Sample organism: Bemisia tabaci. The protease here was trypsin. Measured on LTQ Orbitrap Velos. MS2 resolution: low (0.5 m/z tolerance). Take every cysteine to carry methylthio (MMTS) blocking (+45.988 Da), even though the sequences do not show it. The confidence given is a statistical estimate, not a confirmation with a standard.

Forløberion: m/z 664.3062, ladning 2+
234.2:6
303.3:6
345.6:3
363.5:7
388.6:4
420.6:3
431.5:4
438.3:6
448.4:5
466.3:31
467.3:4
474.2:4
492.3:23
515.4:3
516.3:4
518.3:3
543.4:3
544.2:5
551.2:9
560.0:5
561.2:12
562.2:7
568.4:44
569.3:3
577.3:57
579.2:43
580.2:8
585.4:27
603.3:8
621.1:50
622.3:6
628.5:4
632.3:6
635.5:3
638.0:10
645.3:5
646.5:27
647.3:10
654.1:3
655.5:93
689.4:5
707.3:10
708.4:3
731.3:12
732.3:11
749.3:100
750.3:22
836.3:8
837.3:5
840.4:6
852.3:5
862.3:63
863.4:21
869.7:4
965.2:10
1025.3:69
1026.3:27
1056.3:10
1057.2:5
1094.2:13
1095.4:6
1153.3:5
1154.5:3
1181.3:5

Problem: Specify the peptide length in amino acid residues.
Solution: 11 residues.

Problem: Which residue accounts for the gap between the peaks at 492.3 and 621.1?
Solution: Here the gap is 128.8, a match for glutamate (E) with its residue mass of 129.0.

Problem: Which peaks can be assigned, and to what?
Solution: {"234.2": "y2", "492.3": "y4", "621.1": "y5", "749.3": "y6", "862.3": "y7", "1025.3": "y8", "577.3": "y9++", "466.3": "b4", "579.2": "b5", "707.3": "b6", "836.3": "b7", "965.2": "b8", "1094.2": "b9", "1181.3": "b10", "474.2": "y4-H2O", "603.3": "y5-H2O", "731.3": "y6-H2O", "568.4": "y9-H2O++", "561.2": "b5-H2O", "689.4": "b6-H2O", "438.3": "a4", "551.2": "a5", "655.5": "p-H2O++", "467.3": "b4 iso1", "580.2": "b5 iso1", "622.3": "y5 iso1", "708.4": "b6 iso1", "750.3": "y6 iso1", "837.3": "b7 iso1", "863.4": "y7 iso1", "1026.3": "y8 iso1", "1095.4": "b9 iso1"}

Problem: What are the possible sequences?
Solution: SSQYIQEEESK
Estimated confidence: 0.99